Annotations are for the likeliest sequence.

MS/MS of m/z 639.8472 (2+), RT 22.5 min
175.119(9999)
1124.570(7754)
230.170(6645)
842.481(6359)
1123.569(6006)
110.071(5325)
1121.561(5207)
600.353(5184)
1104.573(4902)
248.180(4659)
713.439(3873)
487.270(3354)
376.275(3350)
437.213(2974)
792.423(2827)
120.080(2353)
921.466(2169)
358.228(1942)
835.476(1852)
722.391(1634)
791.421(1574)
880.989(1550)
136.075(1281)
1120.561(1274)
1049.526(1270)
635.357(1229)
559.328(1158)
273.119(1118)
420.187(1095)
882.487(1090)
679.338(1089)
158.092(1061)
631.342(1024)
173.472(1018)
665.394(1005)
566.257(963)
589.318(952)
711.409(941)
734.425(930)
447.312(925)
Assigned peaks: 175.12 (y1) | 230.17 (cleaved tag) | 842.48 (b5) | 600.35 (b3) | 1104.57 (b7) | 713.44 (b4) | 487.27 (b2) | 437.21 (y3) | 792.42 (y6) | 120.08 (imm F) | 921.47 (y7) | 358.23 (b1) | 273.12 (y2-17) | 420.19 (y3-17) | 679.34 (y5) | 158.09 (y1-17) | 566.26 (y4)
Ranking:
- (+229.16)-QELIQ(+0.98)FDR (secure)
Mods: a TMT 6/10/11-plex tag on the N-terminus and deamidation on Q5; Theoretical neutral mass: 1277.6819 Da; Share of listed intensity explained: 52%; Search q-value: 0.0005; Protein: 40S ribosomal protein S16-like protein (CTHT_0054540, G0SBR7); Protein positions: 107-114; Protein's organism: Chaetomium thermophilum; Neutral mass: 1277.680 Da; Order taken from the database: F6-D7

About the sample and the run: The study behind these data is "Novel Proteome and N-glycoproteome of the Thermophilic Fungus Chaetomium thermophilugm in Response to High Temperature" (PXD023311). Sampled organism(s): Thermochaetoides thermophila. Conditions of this sample: strain: CGMCC 3.17990; material: mycelium; medium: CCM medium; time: 3 days growth; temperature: 30, 50 and 55 °C mixed in one TMT set; fraction: 6. Protease: trypsin. Measured on Q Exactive Plus (HCD).